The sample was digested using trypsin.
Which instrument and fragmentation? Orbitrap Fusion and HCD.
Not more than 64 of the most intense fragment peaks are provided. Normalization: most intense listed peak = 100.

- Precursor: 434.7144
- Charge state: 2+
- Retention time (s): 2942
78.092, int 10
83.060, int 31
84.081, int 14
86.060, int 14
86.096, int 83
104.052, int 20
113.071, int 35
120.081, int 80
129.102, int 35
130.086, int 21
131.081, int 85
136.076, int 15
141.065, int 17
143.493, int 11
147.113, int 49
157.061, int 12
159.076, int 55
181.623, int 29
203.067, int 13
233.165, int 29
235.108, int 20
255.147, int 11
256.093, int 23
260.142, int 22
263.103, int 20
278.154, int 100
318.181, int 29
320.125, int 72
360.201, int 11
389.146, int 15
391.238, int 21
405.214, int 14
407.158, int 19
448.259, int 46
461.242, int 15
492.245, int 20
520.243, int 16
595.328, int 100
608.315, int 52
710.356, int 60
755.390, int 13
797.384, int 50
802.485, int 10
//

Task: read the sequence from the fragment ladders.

Precursor m/z = 434.7144, charge = 2+, neutral mass = 867.414 Da.

y series, reading in from the C-terminus, initial value water plus a proton (19.018):
y1 147.113: +128.095 = K
y2 278.154: +131.041 = M
y3 391.238: +113.084 = L/I
y4 448.259: +57.021 = G
y5 595.328: +147.069 = F
y6 710.356: +115.028 = D
y7 797.384: +87.028 = S
Final y -> MH+: 71.04 = A

Matched to ASDFGLMK, 867.416 Da calc. The ladders do not distinguish L from I.

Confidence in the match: very strong
Annotation:
mz,ion
84.08,immonium K-NH3
86.10,immonium L/I
104.05,immonium M
120.08,immonium F
129.10,y1-H2O
130.09,y1-NH3
131.08,a2
141.07,b2-H2O
147.11,y1
159.08,b2
203.07,internal SD
235.11,internal DF-CO
256.09,b3-H2O
260.14,y2-H2O
263.10,internal DF
278.15,y2
318.18,internal FGL
320.13,internal DFG
391.24,y3
407.16,internal SDFG
448.26,y4
595.33,y5
710.36,y6
797.38,y7